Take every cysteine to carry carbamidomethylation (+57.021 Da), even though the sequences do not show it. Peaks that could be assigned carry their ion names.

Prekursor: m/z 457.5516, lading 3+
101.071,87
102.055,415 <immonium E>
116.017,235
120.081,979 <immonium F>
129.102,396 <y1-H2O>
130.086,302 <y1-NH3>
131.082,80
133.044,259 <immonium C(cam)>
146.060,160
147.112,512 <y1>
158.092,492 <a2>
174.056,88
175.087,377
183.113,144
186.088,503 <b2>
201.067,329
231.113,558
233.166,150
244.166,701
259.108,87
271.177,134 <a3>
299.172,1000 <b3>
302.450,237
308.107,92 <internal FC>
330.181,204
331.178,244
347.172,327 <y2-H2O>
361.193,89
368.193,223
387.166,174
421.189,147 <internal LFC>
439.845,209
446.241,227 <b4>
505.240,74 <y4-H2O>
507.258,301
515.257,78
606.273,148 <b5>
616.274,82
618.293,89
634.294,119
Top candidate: NALFCLESAW[Dioxidation]K (confidence 90%)
PTMs: dioxidation on W10 | Calculated mass: 1369.6336 Da | Precursor error: -0.5 ppm | Backbone bonds with an ion: 5 of 10 | Neutral mass: 1369.633 Da | Order taken from the database: N1-A2, L6-W10

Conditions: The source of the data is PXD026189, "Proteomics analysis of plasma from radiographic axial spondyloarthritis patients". Organism of origin: Homo sapiens. The sample: material: depleted plasma; time: baseline; treatment: none (pre-treatment); clinical group: axial spondyloarthritis, non-responder. Proteins were subjected to digestion with trypsin. For these measurements the instrument was Q Exactive HF.